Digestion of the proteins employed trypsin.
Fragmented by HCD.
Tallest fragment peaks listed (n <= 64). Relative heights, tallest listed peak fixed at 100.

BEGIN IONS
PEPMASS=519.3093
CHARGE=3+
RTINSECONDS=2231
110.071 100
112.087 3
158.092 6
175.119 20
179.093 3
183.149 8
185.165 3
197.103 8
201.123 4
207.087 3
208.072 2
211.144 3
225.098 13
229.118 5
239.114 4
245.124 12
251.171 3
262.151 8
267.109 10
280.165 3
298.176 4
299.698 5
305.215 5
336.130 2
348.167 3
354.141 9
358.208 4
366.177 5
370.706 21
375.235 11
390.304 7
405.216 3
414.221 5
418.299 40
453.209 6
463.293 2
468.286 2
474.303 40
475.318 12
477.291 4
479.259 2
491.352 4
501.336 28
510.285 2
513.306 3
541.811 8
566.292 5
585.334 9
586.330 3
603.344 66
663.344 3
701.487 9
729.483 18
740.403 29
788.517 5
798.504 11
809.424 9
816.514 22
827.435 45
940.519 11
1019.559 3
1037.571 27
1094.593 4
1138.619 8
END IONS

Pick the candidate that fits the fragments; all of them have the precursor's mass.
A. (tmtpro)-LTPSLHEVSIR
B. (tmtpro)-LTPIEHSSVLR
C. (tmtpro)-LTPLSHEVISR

C, which is (tmtpro)-LTPLSHEVISR.

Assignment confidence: 99%
Labelled peaks: y1 +R 175.12, y2 +S 262.15, y3 +I 375.24, y4 +V 474.30, y5 +E 603.34, y6 +H 740.40, y6++ 370.71, y7 +S 827.44, y7++ 414.22, y8 +L 940.52, y9 +P 1037.57, y10 +T 1138.62, b1 +(tmtpro)-L 418.30, b4 +TPL 729.48, b5 +S 816.51, b6++ +H 477.29, b7++ +E 541.81, y1-NH3 158.09, y2-NH3 245.12, y3-NH3 358.21, y5-H2O 585.33, y7-H2O 809.42, y7-H2O++ 405.22, y9-H2O 1019.56, y9-H2O++ 510.29, b2-H2O 501.34, b5-H2O 798.50, b6-H2O++ 468.29, a1 390.30, a2 491.35, a4 701.49, a5 788.52, prec-H2O+++ 513.31, internal PL-CO 183.15, internal SH-CO 197.10, internal LS 201.12, internal SH-H2O 207.09, internal PL 211.14, internal SH 225.10, internal EV 229.12, internal HE-CO 239.11, internal HE 267.11, internal PLS-H2O 280.17, internal PLS 298.18, internal SHE-H2O 336.13, internal HEV-H2O 348.17, internal SHE 354.14, internal HEV 366.18, internal SHEV 453.21, internal HEVI 479.26, internal PLSHEV 663.34, imm H 110.07, imm R-NH3 112.09, tag ion 305.22